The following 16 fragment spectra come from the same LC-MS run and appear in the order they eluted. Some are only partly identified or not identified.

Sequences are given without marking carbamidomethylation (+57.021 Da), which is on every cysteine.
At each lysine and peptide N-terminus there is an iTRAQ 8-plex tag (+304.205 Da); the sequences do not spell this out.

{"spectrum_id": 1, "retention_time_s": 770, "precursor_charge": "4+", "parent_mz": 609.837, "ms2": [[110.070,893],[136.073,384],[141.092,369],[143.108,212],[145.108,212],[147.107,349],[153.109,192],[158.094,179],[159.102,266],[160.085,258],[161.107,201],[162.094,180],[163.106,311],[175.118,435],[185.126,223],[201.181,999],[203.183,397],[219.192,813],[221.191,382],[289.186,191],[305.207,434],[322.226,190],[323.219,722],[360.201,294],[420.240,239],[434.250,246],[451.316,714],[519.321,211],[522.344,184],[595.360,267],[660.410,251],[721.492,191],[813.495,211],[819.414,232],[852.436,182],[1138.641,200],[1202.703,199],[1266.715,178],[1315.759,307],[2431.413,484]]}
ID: EILHVQGGQCGNQIGSK via the M+3 peak
How sure: 0.65
Annotated peaks: {"immonium H": 110.070, "y3-H2O++": 289.186, "whole tag": 305.207, "b1": 434.250, "y1": 451.316, "y3": 595.360, "b3": 660.410, "b8": 1138.641, "b9": 1266.715}

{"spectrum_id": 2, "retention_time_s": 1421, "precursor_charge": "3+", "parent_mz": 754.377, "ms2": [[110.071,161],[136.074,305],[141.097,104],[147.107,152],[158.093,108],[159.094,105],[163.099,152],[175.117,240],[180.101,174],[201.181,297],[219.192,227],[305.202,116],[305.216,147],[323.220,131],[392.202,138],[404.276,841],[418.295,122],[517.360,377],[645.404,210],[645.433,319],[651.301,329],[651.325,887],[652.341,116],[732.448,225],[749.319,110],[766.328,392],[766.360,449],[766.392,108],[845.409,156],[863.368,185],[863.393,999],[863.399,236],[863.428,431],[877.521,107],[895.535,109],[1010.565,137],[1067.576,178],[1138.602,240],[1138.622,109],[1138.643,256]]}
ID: VLQSYN(+0.98)GAIM(+15.99)PN(+0.98)GGQSFR
How sure: 0.98
Chemical formula: C91[13C]7H153N26[15N]O32S
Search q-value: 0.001
Order taken from the database: I9-M10, G13-F17
Annotated peaks: {"immonium Y": 136.074, "y1-NH3": 158.093, "y1": 175.117, "whole tag": 305.216, "b1": 404.276, "b2": 517.360, "b3": 645.433, "y6": 651.325, "b4": 732.448, "y7-NH3": 749.319, "y7": 766.360, "y8": 863.399, "b5-H2O": 877.521, "b5": 895.535, "b6": 1010.565, "b7": 1067.576, "b8": 1138.602}

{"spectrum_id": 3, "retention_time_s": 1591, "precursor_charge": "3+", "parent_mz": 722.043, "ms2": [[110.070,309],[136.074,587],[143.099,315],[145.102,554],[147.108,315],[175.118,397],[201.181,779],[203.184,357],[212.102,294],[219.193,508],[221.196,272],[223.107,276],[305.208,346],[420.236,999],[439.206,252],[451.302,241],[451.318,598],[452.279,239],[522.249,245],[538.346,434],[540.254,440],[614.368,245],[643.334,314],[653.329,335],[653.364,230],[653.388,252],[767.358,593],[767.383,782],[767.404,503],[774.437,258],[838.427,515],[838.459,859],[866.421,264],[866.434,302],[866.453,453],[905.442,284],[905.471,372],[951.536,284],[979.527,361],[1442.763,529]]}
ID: N(+0.98)GPSLMPGGSFEAYK
How sure: 0.70
Annotated peaks: {"immonium Y": 136.074, "b1": 420.236, "y1": 451.318, "b4-H2O": 643.334, "b5": 774.437, "b6": 905.471}

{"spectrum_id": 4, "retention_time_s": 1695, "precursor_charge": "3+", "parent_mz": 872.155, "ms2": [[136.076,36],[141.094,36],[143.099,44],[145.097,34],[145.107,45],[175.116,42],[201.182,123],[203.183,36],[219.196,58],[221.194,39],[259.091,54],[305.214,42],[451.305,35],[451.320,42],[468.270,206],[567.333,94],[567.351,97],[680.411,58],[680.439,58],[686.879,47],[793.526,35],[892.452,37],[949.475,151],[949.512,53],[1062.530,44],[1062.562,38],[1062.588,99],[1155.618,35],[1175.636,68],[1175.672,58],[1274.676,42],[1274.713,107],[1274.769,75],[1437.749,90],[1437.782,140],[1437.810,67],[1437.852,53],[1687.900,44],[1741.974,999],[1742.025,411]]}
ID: FKFPEN(+0.98)SVELYAEK
How sure: 0.40
Annotated peaks: {"immonium Y": 136.076, "whole tag": 305.214, "y1": 451.320, "b6++": 686.879, "b9": 1687.900}

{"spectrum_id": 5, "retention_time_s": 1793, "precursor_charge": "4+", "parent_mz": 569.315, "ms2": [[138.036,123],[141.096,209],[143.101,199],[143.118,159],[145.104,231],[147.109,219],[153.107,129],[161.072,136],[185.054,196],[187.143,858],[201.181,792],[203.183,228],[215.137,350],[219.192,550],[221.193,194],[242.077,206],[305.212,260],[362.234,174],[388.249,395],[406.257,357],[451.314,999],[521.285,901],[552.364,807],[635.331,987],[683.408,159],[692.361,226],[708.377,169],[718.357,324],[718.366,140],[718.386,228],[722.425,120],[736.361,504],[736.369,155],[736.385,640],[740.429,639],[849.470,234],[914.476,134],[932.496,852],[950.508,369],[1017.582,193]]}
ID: TN(+0.98)NTLTIVDSGIGMTK
How sure: 0.90
Close rivals: TNN(+0.98)TLTIVDSGIGMTK 0.10
Too few site-determining ions to place the modification firmly.
Chemical formula: C83[13C]14H168N24[15N]2O33S
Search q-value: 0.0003
Order taken from the database: I7-I12
Annotated peaks, assuming the first: {"int TL-CO": 187.143, "int TL": 215.137, "whole tag": 305.212, "b1": 406.257, "y1": 451.314, "b2": 521.285, "y2": 552.364, "b3": 635.331, "y3": 683.408, "b4-H2O": 718.366, "y4-H2O": 722.425, "b4": 736.385, "y4": 740.429, "b5": 849.470, "b6-H2O": 932.496, "b6": 950.508}

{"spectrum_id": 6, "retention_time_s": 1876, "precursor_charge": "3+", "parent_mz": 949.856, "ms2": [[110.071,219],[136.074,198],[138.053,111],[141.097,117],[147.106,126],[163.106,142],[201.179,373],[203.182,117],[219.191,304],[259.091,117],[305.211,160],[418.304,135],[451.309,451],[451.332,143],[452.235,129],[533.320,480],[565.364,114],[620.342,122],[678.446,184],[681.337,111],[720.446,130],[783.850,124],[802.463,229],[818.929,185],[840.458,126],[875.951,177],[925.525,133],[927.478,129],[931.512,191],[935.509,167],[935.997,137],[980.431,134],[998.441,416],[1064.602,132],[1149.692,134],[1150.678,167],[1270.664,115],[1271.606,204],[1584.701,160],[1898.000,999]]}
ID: M(+15.99)ISTSSDEVIITNDGATILNK via the M+1 peak
How sure: 0.55
Annotated peaks: {"whole tag": 305.211, "y2": 565.364, "y3": 678.446, "b5": 840.458, "b6": 927.478}

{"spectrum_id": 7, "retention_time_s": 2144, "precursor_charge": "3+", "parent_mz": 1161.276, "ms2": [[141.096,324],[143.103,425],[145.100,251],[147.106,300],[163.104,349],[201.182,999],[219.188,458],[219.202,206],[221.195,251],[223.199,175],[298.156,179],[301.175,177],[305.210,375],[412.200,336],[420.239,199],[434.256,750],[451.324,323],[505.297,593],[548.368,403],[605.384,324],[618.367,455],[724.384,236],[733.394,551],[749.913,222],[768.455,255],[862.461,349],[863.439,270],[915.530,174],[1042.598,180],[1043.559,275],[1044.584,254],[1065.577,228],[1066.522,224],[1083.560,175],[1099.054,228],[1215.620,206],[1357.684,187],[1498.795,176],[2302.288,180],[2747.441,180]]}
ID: EALDEFGKPWQLNEGDGAFYGPK via the M+1 peak
How sure: 0.80
Close rivals: EALDEFGKPWQLN(+0.98)EGDGAFYGPK 0.15
A deamidated peptide is hard to tell from a heavier isotope of the unmodified one.
Annotated peaks, assuming the first: {"whole tag": 305.210, "b1": 434.256, "y1": 451.324, "b2": 505.297, "y2": 548.368, "y3": 605.384, "b3": 618.367, "b4": 733.394, "b8++": 749.913, "y4": 768.455, "b5": 862.461, "y5": 915.530, "y7": 1043.559, "b7": 1066.522, "y9": 1215.620}

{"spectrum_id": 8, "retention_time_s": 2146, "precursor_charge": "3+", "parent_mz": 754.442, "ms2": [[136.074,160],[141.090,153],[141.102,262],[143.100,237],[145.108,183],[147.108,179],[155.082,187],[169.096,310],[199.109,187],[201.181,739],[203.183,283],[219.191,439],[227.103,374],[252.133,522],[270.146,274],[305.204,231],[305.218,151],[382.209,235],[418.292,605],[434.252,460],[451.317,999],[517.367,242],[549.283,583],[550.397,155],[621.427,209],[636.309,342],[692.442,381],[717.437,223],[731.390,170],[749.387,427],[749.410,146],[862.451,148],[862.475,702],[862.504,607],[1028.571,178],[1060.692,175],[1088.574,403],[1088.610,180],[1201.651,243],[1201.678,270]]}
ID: EN(+0.98)SIIPEIPATVAAVK
How sure: 0.99
Chemical formula: C88[13C]14H173N23[15N]2O31
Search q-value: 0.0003
Order taken from the database: P6-E7, P9-A13, A14-V15
Annotated peaks: {"b1": 434.252, "y1": 451.317, "b2": 549.283, "y3": 621.427, "b3": 636.309, "b4-H2O": 731.390, "b4": 749.387, "b5": 862.475, "b7": 1088.574, "b8": 1201.651}

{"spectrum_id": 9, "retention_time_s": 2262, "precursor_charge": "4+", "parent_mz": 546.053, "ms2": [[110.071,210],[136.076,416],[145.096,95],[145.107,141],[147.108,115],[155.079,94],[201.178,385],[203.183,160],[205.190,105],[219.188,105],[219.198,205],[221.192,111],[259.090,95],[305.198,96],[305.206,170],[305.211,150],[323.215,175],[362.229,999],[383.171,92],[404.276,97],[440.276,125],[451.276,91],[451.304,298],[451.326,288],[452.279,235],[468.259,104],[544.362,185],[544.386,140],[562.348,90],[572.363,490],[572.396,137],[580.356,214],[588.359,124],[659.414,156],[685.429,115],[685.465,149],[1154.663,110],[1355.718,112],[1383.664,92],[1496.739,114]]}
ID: GPILLEDYQFVEK + a sodium ion in place of a proton (+21.982 Da) (site open)
How sure: 0.90
Taxon: Arachis hypogaea
Annotated peaks: {"immonium Y": 136.076, "whole tag": 305.211, "b1": 362.229, "y1": 451.326, "a3": 544.386, "y2-H2O": 562.348, "b3": 572.363, "y2": 580.356, "b4": 685.465, "b9": 1355.718, "y8": 1383.664, "y9": 1496.739}

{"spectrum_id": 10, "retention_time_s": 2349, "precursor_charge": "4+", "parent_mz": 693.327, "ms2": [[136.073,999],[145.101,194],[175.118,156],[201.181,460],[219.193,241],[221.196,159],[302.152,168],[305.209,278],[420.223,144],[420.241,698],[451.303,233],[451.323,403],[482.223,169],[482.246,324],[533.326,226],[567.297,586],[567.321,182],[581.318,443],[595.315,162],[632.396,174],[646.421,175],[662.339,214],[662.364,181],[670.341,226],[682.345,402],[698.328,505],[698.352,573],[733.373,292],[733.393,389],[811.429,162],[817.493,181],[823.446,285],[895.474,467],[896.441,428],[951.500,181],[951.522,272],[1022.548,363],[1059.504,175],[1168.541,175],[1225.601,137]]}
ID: DFMIQGGDFTEGN(+0.98)GTGGVSIYGSR
How sure: 0.60
Close rivals: DFMIQGGDFTEGNGTGGVSIYGSR via the M+1 peak 0.25
A deamidated peptide is hard to tell from a heavier isotope of the unmodified one.
Annotated peaks, assuming the first: {"immonium Y": 136.073, "y1": 175.118, "whole tag": 305.209, "b1": 420.241, "b2": 567.297, "y5": 595.315, "a3": 670.341, "y6": 682.345, "b3": 698.352, "b4": 811.429, "y9": 895.474, "b8": 1168.541, "y13": 1225.601}

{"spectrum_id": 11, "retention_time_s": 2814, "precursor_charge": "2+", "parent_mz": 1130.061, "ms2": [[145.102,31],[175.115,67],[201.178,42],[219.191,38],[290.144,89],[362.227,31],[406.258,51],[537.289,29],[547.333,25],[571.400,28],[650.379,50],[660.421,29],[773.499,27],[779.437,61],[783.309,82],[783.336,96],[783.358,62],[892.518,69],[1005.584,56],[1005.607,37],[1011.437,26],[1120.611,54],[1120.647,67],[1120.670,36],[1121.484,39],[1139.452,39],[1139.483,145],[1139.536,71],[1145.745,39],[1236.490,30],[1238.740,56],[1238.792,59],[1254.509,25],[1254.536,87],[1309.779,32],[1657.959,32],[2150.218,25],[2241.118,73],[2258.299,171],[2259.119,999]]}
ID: TMLELLN(+0.98)QLDGFSSDDR
How sure: 0.99
Chemical formula: C89[13C]7H155N24[15N]O35S
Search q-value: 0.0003
Order taken from the database: M2-L3, L9-D10, G11-D15, D16-R17
Annotated peaks: {"y2": 290.144, "b1": 406.258, "b3": 650.379, "b4": 779.437, "y7": 783.336, "b5": 892.518, "b6": 1005.607, "y9": 1011.437, "b7": 1120.611, "y10-H2O": 1121.484, "y10": 1139.483, "y11-H2O": 1236.490, "y11": 1254.536, "parent": 2259.119}

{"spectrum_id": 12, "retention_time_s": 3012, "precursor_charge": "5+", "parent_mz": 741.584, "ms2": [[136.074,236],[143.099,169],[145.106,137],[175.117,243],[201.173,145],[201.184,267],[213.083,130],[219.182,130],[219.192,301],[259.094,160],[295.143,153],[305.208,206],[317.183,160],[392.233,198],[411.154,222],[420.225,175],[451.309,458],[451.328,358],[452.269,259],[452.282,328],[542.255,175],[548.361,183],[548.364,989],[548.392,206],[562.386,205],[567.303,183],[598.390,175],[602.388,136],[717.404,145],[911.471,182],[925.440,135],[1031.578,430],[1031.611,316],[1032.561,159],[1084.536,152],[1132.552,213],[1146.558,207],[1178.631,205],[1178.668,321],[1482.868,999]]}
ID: YSVEQVGVTVEFYGGELNGVSYSDPATVK via the M+1 peak
How sure: 0.20
Close rivals: YSVEQVGVTVEFYGGELN(+0.98)GVSYSDPATVK 0.15
A deamidated peptide is hard to tell from a heavier isotope of the unmodified one.
Annotated peaks, assuming the first: {"immonium Y": 136.074, "b5": 911.471}

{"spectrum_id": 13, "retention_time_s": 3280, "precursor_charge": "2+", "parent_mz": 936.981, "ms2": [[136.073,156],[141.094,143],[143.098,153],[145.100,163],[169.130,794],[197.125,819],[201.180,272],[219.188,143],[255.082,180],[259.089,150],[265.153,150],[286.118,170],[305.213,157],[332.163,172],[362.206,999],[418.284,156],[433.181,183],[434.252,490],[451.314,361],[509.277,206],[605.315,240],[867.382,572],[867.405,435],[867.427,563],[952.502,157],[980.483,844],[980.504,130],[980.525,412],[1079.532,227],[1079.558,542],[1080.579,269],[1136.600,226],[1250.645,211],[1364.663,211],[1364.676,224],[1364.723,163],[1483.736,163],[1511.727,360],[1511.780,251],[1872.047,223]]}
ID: EGNFDLVGNNFPVF
How sure: 0.99
Chemical formula: C80[13C]7H125N20[15N]O25
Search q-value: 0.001
Order taken from the database: G2-N3, F4-D5, V13-F14
Annotated peaks: {"y2": 265.153, "whole tag": 305.213, "y3": 362.206, "int GNNF": 433.181, "b1": 434.252, "y4": 509.277, "b3": 605.315, "b5": 867.405, "a6": 952.502, "b6": 980.504, "b7": 1079.558, "b8": 1136.600, "b9": 1250.645, "y12-H2O": 1364.663, "b10": 1364.676, "a11": 1483.736, "b11": 1511.727}

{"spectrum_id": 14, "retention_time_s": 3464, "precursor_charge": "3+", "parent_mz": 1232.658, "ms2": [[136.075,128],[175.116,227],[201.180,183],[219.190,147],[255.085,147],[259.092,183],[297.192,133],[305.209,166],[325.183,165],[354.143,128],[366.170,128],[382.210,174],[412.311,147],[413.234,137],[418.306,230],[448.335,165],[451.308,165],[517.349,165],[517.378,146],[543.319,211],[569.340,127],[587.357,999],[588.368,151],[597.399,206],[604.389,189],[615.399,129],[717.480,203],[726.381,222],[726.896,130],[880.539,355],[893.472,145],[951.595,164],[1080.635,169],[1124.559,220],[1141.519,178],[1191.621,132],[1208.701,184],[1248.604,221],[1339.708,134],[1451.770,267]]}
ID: IVSLYAEQNELQFAVPGGLIGVGTTMDPTLTR via the M+1 peak
How sure: 0.85
Chemical formula: C158[13C]7H268N41[15N]O51S
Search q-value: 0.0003
Taxon: Arachis hypogaea
Order taken from the database: I1-S3, N9-E10, L11-I20, V22-D27, P28-T31
Annotated peaks: {"immonium Y": 136.075, "y1": 175.116, "y5-H2O": 569.340, "y5": 587.357, "b3": 604.389, "b4": 717.480, "b5": 880.539, "b6": 951.595, "b7": 1080.635, "y11": 1191.621, "b8": 1208.701, "y12": 1248.604, "b10": 1451.770}

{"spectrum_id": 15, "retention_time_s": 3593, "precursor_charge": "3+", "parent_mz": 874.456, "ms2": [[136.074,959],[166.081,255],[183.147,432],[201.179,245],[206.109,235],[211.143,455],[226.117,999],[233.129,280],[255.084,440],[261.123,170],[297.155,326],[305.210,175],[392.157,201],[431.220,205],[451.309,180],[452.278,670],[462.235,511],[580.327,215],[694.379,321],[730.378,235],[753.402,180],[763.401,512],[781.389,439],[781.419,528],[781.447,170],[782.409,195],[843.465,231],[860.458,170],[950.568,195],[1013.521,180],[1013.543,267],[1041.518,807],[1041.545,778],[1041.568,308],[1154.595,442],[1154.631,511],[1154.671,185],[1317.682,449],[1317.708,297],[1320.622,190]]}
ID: FQGGSPYIYPLYGLGELPQAF
How sure: 0.90
Chemical formula: C120[13C]7H181N26[15N]O33
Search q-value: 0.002
Order taken from the database: Q2-G4, P6-Y7, P10-L17, P18-F21
Annotated peaks: {"immonium Y": 136.074, "int PQA": 297.155, "b1": 452.278, "y4": 462.235, "b4": 694.379, "b5-H2O": 763.401, "b5": 781.419, "b6-H2O": 860.458, "a7": 1013.543, "b7": 1041.518, "b8": 1154.631, "b9": 1317.682}

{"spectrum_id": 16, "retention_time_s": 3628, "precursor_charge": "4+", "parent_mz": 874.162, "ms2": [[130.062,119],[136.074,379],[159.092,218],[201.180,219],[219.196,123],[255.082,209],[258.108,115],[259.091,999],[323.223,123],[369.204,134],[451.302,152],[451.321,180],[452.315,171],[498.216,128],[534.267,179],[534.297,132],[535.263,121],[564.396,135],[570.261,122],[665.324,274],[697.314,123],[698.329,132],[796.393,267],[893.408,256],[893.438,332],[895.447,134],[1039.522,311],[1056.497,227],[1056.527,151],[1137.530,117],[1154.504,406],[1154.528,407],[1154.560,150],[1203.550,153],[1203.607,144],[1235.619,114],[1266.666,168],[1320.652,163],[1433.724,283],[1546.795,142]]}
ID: NDMVEYFGEQLSGFAFTVN(+0.98)GWVQSYGSR
How sure: 0.90
Chemical formula: C151[13C]7H225N38[15N]O49S
Order taken from the database: N1-M3, V4-E5, G8-V18, N19-W21, Q23-R28
Annotated peaks: {"immonium Y": 136.074, "immonium W": 159.092, "b3": 665.324, "y6": 697.314, "y7": 796.393, "b5": 893.438, "b6": 1056.497, "y21-NH3++": 1137.530, "y10": 1154.528, "b7": 1203.550}

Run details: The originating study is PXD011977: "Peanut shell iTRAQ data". Sample source (organism): Arachis hypogaea. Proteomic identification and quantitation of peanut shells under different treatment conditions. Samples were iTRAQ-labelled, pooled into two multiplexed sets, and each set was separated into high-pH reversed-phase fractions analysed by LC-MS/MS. Experimental condition: run type: fraction series; material: shell; extract: high-pH reversed-phase peptide fraction; itraq channels: mixed treatment conditions. The peptides come from proteins digested with trypsin. Acquisition instrument: TripleTOF 5600.